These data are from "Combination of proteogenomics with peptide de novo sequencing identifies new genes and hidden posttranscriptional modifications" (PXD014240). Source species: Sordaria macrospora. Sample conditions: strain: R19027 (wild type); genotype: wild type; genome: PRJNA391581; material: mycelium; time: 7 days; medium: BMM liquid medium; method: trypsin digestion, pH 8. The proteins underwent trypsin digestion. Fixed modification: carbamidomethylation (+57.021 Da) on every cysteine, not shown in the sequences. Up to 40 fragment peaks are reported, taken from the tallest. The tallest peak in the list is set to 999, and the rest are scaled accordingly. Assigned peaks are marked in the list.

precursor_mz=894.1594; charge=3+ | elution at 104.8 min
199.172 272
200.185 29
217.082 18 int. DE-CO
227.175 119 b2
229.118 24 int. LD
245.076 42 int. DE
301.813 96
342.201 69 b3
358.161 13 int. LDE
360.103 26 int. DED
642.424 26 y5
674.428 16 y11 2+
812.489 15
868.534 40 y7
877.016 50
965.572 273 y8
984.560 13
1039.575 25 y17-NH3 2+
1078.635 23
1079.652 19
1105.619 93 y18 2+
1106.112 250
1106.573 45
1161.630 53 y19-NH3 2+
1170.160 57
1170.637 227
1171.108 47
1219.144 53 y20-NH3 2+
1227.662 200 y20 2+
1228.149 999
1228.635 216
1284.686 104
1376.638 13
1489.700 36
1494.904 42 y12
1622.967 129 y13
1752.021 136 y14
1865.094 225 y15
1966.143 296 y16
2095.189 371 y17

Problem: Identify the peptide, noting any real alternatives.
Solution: LLDEDETLEQFLRLPPEQILLR
Estimated confidence: 99%
Competing matches: nothing close

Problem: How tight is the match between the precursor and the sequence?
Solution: Theoretical m/z = 894.1567, thus error = +3.0 ppm.

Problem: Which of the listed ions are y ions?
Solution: y5, y7, y8, y11, y12, y13, y14, y15, y16, y17, y18 and y20.